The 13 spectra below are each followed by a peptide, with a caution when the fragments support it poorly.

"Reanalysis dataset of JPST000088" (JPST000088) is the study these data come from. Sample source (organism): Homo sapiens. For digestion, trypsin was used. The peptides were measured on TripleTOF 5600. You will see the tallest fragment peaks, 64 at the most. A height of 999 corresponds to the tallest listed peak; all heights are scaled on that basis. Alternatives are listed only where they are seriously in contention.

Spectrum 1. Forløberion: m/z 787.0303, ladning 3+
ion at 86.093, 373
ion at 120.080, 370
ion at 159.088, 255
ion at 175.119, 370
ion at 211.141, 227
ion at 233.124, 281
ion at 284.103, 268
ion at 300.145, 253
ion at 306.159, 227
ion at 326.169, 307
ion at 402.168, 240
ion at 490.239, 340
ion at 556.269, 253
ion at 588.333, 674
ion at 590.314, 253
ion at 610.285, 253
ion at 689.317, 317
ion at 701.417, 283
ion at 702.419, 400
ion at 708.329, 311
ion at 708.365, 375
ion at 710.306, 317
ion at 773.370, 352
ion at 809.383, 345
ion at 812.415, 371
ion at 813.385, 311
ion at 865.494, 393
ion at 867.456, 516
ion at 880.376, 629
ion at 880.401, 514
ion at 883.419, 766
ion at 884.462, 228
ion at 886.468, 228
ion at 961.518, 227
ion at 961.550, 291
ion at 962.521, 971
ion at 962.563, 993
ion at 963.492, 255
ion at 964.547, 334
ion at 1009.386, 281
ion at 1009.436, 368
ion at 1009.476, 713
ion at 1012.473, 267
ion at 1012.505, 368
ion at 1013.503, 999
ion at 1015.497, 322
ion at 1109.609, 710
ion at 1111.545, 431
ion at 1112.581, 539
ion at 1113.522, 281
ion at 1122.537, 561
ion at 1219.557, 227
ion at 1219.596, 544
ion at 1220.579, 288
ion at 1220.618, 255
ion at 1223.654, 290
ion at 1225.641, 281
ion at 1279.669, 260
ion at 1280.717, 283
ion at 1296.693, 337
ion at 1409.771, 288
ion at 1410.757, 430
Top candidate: WNFDFVTETPLEGDFAWER
Match probability: 90%
Other contenders: nothing close
Theoretical neutral mass: 2358.0593 Da
Precursor error: +4.1 ppm
Cleavages seen: 7 of 18
Interpreted peaks:
* 1122.537 = y_9
* 880.401 = y_7
* 120.080 = imm(F)
* 175.119 = y_1
* 1009.436 = y_8
* 490.239 = y_3
* 710.306 = b_5
* 284.103 = b_2-NH3
* 610.285 = y_10(2+)
* 1219.557 = y_10

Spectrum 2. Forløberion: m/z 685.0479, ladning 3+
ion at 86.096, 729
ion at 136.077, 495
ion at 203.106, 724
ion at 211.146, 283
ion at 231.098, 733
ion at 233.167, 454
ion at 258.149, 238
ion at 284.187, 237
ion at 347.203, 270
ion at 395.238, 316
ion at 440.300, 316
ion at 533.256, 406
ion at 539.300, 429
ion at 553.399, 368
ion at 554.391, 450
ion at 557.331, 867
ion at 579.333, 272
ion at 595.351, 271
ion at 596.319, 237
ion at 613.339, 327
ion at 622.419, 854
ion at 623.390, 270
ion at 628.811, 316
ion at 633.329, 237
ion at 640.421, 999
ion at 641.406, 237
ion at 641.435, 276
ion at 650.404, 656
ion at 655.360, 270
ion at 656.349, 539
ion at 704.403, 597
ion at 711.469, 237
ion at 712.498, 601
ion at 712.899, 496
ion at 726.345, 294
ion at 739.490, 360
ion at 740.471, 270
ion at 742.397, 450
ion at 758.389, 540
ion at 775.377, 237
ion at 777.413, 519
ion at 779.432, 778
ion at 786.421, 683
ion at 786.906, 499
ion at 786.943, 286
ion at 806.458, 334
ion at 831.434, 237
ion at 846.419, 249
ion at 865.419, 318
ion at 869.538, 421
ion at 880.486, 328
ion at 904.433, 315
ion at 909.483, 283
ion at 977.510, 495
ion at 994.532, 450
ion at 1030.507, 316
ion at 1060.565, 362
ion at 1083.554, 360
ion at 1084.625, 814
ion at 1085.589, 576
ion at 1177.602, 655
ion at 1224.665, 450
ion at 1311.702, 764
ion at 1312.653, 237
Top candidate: not identified

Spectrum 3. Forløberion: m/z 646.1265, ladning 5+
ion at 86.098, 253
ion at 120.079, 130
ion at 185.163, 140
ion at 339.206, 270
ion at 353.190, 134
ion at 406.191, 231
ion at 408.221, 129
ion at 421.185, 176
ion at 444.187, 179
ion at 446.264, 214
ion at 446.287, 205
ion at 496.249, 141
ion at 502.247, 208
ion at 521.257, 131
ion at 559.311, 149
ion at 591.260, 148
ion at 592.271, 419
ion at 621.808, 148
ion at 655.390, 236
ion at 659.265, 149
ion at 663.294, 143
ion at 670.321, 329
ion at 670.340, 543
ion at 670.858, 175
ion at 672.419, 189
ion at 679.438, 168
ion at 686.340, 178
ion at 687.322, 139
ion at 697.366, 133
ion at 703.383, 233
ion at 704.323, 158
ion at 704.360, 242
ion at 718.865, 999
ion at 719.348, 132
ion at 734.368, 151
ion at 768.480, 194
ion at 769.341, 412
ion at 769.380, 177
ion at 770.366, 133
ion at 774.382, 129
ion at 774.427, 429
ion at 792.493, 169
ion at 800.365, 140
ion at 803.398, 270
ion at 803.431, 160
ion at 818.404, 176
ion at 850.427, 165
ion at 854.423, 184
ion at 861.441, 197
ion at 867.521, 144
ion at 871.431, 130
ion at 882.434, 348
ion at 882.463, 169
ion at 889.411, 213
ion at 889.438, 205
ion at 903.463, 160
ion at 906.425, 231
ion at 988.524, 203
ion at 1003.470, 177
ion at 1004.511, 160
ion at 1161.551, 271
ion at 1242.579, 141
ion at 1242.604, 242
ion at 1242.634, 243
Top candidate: VLSSSGSEAAVPSVC[Carbamidomethyl]FLVPPPNQEAQEAVTR
Match probability: 90%
Other contenders: nothing close
Theoretical neutral mass: 3225.5976 Da
Precursor error: -0.5 ppm
Cleavages seen: 9 of 30
Interpreted peaks:
* 718.865 = y_13(2+)
* 670.340 = y_12(2+)
* 774.427 = y_7
* 339.206 = internal AAVP
* 86.098 = imm(L/I)
* 1242.604 = y_11
* 703.383 = y_6
* 446.264 = y_4
* 889.438 = b_10
* 861.441 = a_10
* 686.340 = y_6-NH3
* 818.404 = b_9
* 903.463 = y_8
* 621.808 = y_11(2+)
* 185.163 = a_2
* 800.365 = b_9-H2O
* 120.079 = imm(F)
* 871.431 = b_10-H2O

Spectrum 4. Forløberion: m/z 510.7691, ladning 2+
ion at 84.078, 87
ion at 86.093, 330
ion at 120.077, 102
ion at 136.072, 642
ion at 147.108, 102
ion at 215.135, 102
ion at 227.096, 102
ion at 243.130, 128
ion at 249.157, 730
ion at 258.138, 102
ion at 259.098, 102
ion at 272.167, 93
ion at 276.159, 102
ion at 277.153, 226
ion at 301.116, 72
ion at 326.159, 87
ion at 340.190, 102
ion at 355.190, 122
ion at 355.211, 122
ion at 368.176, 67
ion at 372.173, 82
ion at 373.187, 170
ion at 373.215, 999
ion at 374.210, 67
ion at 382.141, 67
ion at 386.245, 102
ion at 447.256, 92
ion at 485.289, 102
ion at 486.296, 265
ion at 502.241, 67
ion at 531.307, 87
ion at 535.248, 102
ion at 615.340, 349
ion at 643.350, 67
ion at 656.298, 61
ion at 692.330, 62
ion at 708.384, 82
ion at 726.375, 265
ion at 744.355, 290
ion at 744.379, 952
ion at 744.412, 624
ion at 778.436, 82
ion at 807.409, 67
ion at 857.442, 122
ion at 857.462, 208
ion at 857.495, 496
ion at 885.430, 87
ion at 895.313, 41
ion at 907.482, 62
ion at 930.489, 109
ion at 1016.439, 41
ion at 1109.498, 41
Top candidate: YLEELPEK
Match probability: 99%
Other contenders: nothing close
Theoretical neutral mass: 1019.5175 Da
Precursor error: +6.0 ppm
Cleavages seen: 6 of 7
Interpreted peaks:
* 373.215 = y_3
* 744.379 = y_6
* 249.157 = a_2
* 615.340 = y_5
* 486.296 = y_4
* 726.375 = y_6-H2O
* 277.153 = b_2
* 857.462 = y_7
* 276.159 = y_2
* 340.190 = internal ELP
* 535.248 = b_4

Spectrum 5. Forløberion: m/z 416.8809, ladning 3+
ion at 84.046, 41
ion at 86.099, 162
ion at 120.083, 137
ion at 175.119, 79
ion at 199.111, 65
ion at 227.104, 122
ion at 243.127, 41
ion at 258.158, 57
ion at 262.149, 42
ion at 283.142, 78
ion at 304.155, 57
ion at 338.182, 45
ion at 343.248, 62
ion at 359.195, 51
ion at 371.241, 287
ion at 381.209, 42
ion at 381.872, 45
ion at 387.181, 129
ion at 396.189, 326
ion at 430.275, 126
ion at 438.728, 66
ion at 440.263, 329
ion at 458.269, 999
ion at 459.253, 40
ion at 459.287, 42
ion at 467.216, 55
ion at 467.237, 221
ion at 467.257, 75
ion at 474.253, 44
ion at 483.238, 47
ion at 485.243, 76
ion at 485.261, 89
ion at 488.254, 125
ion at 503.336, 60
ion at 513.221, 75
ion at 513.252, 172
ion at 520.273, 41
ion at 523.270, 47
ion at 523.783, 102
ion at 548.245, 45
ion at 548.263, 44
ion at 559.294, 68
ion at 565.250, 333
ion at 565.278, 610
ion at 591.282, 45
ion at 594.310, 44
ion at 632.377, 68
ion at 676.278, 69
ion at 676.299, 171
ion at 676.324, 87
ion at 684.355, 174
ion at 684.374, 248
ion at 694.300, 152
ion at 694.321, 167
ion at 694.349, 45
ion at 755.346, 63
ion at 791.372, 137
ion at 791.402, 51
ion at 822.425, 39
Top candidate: RTLSPEFNER
Match probability: 99%
Other contenders: nothing close
Theoretical neutral mass: 1247.6258 Da
Precursor error: -4.0 ppm
Cleavages seen: 6 of 9
Interpreted peaks:
* 458.269 = b_4
* 565.278 = y_4
* 440.263 = b_4-H2O
* 396.189 = y_6(2+)
* 371.241 = b_3
* 684.374 = b_6
* 676.299 = y_5-H2O
* 694.321 = y_5
* 86.099 = imm(L/I)
* 120.083 = imm(F)
* 791.372 = y_6
* 387.181 = y_6-H2O(2+)
* 227.104 = internal PE
* 175.119 = y_1
* 283.142 = y_4(2+)
* 199.111 = internal PE-CO
* 343.248 = a_3
* 258.158 = b_2
* 548.245 = y_4-NH3
* 84.046 = imm(E-H2O)

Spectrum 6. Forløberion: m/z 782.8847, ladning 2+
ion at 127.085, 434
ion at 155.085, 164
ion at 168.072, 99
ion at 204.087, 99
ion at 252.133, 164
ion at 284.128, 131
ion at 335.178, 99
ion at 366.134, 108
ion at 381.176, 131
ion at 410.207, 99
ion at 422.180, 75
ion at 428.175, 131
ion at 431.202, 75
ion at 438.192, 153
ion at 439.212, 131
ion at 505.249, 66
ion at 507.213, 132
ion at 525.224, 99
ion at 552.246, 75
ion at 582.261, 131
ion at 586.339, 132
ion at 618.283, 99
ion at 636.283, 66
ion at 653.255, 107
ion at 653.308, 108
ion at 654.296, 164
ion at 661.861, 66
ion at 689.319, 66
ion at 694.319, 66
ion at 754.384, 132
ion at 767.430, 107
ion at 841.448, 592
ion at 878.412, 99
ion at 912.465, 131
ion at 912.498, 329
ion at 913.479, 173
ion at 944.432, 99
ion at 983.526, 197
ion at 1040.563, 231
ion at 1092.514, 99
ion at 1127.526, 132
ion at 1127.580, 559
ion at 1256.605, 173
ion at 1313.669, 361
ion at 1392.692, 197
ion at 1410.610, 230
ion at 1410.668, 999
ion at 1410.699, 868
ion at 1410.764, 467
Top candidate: GPPGESGAAGPTGPIGSR
Match probability: 99%
Other contenders: nothing close
Theoretical neutral mass: 1563.7641 Da
Precursor error: -5.9 ppm
Cleavages seen: 11 of 17
Interpreted peaks:
* 1410.699 = y_16
* 841.448 = y_9
* 1127.580 = y_13
* 127.085 = a_2
* 1313.669 = y_15
* 912.498 = y_10
* 1040.563 = y_12
* 983.526 = y_11
* 1392.692 = y_16-H2O
* 1256.605 = y_14
* 155.085 = b_2
* 252.133 = b_3
* 438.192 = b_5
* 507.213 = b_6-H2O
* 586.339 = y_6
* 754.384 = y_17(2+)
* 381.176 = internal PPGE
* 582.261 = b_7
* 410.207 = a_5
* 525.224 = b_6
* 878.412 = b_11

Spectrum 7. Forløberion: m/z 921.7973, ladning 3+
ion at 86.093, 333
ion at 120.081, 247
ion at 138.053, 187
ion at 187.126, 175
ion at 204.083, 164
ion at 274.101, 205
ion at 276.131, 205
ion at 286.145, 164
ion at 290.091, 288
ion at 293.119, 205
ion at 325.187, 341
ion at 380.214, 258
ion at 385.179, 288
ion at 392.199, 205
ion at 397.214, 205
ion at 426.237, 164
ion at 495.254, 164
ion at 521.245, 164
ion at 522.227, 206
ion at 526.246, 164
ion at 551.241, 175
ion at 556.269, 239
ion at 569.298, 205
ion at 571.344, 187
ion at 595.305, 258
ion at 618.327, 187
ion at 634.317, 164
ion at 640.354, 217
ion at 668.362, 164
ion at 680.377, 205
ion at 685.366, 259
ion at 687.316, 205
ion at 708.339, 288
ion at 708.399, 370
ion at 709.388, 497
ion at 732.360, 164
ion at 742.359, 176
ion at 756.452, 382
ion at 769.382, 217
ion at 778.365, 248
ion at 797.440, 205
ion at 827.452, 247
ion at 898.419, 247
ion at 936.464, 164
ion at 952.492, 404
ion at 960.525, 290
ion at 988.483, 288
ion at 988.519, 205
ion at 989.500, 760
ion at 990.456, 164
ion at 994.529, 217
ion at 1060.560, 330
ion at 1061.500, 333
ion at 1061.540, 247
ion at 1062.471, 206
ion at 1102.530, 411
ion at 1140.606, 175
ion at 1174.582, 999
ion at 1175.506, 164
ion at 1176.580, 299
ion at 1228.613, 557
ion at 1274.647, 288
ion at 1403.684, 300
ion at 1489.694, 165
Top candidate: KLTDNIQC[Carbamidomethyl]EIFQVLYEEATASYK
Match probability: 90%
Other contenders: nothing close
Theoretical neutral mass: 2762.3473 Da
Precursor error: +8.2 ppm
Cleavages seen: 7 of 22
Interpreted peaks:
* 1174.582 = y_10
* 989.500 = b_16-NH3(2+)
* 1102.530 = b_9
* 1061.500 = y_9
* 120.081 = imm(F)
* 898.419 = y_8
* 769.382 = y_7
* 397.214 = y_3
* 569.298 = y_5
* 668.362 = b_6-NH3

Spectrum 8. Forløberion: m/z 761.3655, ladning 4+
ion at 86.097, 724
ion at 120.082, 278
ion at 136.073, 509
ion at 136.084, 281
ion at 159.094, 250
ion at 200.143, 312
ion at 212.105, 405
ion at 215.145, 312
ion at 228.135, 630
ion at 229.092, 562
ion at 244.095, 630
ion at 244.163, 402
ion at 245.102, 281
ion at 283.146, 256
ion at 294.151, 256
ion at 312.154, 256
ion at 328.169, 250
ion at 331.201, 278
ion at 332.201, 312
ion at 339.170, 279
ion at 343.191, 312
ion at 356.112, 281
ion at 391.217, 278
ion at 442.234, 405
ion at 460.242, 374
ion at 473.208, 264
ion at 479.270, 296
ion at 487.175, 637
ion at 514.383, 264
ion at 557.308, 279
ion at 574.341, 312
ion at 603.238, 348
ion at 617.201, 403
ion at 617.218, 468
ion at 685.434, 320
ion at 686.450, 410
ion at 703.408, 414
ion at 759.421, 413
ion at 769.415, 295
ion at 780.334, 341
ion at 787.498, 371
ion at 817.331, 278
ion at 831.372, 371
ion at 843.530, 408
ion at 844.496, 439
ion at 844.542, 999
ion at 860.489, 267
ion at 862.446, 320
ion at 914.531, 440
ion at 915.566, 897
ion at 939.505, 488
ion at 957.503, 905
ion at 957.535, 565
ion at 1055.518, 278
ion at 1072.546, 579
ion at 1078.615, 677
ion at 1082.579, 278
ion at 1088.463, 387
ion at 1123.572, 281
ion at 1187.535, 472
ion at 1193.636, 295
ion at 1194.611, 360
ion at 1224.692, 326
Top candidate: ENIEKDEDDVDQELANIDPTWIESPK
Match probability: 90%
Other contenders: nothing close
Theoretical neutral mass: 3041.3989 Da
Precursor error: +11.2 ppm
Cleavages seen: 10 of 25
Interpreted peaks:
* 957.503 = y_8
* 86.097 = imm(L/I)
* 244.095 = b_2
* 1072.546 = y_9
* 939.505 = y_8-H2O
* 1187.535 = b_10
* 759.421 = y_6
* 442.234 = y_4-H2O
* 244.163 = y_2
* 1088.463 = b_9
* 460.242 = y_4
* 780.334 = b_13(2+)
* 862.446 = y_15-NH3(2+)
* 339.170 = b_3-H2O
* 331.201 = y_3
* 1055.518 = y_9-NH3
* 159.094 = imm(W)

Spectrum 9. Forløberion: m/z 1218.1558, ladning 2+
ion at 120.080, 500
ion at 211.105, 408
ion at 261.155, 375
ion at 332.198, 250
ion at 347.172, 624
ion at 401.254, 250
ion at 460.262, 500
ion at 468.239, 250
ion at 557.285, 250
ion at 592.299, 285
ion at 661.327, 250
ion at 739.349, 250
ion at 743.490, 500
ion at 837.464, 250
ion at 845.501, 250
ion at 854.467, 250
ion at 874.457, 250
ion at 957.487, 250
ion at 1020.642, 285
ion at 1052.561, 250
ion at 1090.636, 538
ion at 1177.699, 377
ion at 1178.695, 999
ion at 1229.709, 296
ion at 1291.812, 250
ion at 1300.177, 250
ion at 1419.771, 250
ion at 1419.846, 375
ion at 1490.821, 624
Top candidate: LFAQLAGEDAEISAFELQTILR
Match probability: 90%
Other contenders: nothing close
Theoretical neutral mass: 2434.2744 Da
Precursor error: +9.3 ppm
Cleavages seen: 7 of 21
Interpreted peaks:
* 347.172 = internal FAQ
* 1490.821 = y_13
* 1090.636 = y_9
* 120.080 = imm(F)
* 460.262 = b_4
* 743.490 = y_6
* 261.155 = b_2
* 332.198 = b_3
* 1052.561 = y_19(2+)
* 1419.771 = y_12

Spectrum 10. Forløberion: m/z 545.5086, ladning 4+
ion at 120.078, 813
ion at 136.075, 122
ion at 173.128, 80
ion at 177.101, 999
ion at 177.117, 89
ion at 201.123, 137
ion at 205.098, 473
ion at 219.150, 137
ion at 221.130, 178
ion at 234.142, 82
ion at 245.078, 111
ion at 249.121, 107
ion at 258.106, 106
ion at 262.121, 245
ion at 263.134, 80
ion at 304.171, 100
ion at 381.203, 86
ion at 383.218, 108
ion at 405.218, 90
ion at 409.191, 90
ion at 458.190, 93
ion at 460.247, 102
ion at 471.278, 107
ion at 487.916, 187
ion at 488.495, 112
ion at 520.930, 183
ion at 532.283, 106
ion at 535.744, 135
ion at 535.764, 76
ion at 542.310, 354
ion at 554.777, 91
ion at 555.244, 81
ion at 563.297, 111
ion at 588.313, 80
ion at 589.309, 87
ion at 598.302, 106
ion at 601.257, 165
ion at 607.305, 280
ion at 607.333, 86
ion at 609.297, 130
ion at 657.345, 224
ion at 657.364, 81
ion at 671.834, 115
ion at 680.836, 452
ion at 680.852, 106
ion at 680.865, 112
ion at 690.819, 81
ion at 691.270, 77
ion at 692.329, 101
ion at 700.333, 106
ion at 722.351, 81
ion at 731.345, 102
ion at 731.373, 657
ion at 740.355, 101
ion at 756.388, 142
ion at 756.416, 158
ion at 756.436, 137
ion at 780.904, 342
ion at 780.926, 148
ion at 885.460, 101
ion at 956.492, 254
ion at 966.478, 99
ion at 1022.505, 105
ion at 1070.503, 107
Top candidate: DEVQEVVYFSAADHEPESK
Match probability: 90%
Other contenders: nothing close
Theoretical neutral mass: 2177.9753 Da
Precursor error: +13.7 ppm
Cleavages seen: 7 of 18
Interpreted peaks:
* 120.078 = imm(F)
* 601.257 = b_5
* 535.744 = y_10(2+)
* 136.075 = imm(Y)
* 245.078 = b_2
* 1070.503 = y_10
* 700.333 = b_6
* 460.247 = y_4
* 731.345 = y_13-H2O(2+)
* 740.355 = y_13(2+)
* 234.142 = y_2
* 690.819 = y_12(2+)

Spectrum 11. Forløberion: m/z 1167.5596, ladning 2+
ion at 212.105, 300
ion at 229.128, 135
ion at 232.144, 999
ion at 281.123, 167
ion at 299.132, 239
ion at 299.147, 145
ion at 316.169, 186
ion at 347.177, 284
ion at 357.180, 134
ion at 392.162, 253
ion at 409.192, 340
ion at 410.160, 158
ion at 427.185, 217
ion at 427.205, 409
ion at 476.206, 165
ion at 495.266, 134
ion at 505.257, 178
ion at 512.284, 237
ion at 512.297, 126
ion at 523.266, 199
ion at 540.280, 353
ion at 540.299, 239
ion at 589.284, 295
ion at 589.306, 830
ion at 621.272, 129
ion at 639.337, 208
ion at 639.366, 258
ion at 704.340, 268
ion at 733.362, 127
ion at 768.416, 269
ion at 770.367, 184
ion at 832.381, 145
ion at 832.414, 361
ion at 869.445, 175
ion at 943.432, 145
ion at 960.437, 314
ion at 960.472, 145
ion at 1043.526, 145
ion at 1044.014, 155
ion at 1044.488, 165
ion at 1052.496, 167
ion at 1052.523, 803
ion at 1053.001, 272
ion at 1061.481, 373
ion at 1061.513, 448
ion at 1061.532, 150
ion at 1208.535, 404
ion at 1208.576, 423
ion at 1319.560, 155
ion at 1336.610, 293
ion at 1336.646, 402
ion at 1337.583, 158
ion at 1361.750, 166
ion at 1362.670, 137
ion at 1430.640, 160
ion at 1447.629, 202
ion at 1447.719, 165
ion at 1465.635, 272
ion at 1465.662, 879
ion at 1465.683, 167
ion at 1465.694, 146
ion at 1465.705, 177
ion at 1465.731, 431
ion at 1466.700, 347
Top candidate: TEPGGSQLVEQFTQQDLEDGR
Match probability: 99%
Other contenders: nothing close
Theoretical neutral mass: 2333.0771 Da
Precursor error: +11.8 ppm
Cleavages seen: 11 of 20
Interpreted peaks:
* 232.144 = y_2
* 1465.662 = y_12
* 1208.535 = y_10
* 1061.481 = y_9
* 540.280 = internal PGGSQL
* 960.437 = y_8
* 589.284 = y_5
* 1336.610 = y_11
* 1053.001 = y_19(2+) isotope
* 1447.629 = y_12-H2O
* 770.367 = b_8
* 869.445 = b_9
* 1052.496 = y_19(2+)
* 476.206 = y_4
* 1319.560 = y_11-NH3
* 832.381 = y_7

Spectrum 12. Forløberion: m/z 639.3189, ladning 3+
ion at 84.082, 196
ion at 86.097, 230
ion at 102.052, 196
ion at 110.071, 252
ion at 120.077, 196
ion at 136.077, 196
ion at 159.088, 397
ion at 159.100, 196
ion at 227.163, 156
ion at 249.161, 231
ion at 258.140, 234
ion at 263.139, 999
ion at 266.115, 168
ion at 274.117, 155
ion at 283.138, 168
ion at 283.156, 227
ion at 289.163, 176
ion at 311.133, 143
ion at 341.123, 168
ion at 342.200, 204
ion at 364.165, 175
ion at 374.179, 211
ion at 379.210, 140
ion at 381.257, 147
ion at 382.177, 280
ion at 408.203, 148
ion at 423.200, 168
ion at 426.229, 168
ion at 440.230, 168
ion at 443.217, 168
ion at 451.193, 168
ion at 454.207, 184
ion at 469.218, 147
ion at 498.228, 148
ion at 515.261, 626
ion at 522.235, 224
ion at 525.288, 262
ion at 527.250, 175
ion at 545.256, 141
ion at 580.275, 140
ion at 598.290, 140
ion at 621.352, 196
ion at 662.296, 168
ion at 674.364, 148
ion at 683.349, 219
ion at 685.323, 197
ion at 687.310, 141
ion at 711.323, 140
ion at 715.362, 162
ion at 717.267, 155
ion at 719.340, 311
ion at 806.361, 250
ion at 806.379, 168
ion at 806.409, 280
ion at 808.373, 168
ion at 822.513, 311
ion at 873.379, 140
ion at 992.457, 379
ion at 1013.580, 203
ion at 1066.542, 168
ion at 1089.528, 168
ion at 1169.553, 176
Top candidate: GNWLLVGSPWSGFPENR
Match probability: 90%
Other contenders: nothing close
Theoretical neutral mass: 1914.9377 Da
Precursor error: -1.5 ppm
Cleavages seen: 6 of 16
Interpreted peaks:
* 515.261 = y_4
* 992.457 = y_8
* 719.340 = y_6
* 86.097 = imm(L/I)
* 454.207 = b_4-NH3
* 289.163 = y_2
* 341.123 = b_3-NH3
* 806.379 = y_7
* 1089.528 = y_9
* 498.228 = y_4-NH3
* 545.256 = y_9(2+)

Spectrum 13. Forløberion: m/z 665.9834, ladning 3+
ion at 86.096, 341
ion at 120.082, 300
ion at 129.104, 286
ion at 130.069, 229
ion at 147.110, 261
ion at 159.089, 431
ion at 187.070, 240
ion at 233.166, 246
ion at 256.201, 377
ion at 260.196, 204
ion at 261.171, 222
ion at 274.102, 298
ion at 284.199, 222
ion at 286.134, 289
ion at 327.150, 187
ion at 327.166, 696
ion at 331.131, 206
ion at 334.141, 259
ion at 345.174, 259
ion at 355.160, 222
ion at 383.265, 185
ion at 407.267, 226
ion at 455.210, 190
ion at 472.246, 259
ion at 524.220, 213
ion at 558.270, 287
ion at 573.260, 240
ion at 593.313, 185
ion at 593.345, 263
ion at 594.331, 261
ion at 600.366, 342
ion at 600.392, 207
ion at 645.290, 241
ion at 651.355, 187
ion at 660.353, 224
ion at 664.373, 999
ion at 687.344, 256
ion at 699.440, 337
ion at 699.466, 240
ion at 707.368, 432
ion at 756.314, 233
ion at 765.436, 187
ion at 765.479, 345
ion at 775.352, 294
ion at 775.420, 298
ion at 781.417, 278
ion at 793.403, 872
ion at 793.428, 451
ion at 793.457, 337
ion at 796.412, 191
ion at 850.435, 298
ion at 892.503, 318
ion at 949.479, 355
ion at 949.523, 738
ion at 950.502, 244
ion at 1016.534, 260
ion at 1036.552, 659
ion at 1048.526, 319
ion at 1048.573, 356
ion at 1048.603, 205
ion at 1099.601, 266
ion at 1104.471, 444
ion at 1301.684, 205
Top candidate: ESGVGQTDWSGVEAGEFLK
Match probability: 90%
Other contenders: nothing close
Theoretical neutral mass: 1994.9222 Da
Precursor error: +3.1 ppm
Cleavages seen: 8 of 18
Interpreted peaks:
* 664.373 = y_6
* 793.403 = y_7
* 1036.552 = y_10
* 1104.471 = b_11
* 159.089 = imm(W)
* 86.096 = imm(L/I)
* 120.082 = imm(F)
* 274.102 = b_3
* 775.352 = y_14-NH3(2+)
* 129.104 = y_1-H2O
* 147.110 = y_1
* 334.141 = internal GEF
* 756.314 = b_8-H2O
* 407.267 = y_3
* 355.160 = b_4-H2O
* 260.196 = y_2